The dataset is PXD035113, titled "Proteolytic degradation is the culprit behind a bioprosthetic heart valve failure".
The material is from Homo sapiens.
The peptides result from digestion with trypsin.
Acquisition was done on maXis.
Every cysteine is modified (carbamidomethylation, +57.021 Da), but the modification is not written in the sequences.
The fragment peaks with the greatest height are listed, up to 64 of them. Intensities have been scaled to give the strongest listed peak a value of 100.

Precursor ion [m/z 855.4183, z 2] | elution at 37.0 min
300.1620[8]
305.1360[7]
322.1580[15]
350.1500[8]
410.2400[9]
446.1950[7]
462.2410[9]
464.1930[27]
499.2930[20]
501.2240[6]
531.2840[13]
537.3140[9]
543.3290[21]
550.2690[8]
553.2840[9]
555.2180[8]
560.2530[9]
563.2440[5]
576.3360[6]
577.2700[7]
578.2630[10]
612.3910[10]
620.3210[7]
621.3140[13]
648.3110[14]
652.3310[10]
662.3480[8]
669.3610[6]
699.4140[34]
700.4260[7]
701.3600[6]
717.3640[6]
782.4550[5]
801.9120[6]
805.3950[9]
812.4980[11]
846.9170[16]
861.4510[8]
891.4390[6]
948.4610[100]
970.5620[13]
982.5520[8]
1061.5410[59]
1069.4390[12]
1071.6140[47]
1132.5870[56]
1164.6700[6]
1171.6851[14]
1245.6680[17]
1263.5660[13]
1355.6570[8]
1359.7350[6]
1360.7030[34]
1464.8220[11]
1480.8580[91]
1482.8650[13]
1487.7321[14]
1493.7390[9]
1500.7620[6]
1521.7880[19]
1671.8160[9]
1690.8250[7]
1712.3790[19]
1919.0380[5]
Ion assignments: a2 322.16, b2 350.15, b3 464.19, y9 2+ 531.28, y4 543.33, b4-NH3 560.25, b4 577.27, a5 620.32, b5 648.31, y7 891.44, y8 948.46, y9 1061.54, y10 1132.59, y11 1245.67, b11 1263.57, y12 1359.74
ID: WYNLAIGSTCPWLK isolated at M+1 (possible); WYN(deam)LAIGSTCPWLK (unlikely)
A deamidated peptide is hard to tell from a heavier isotope of the unmodified one.
Protein: Protein AMBP (AMBP, P02760)
Taxon: Homo sapiens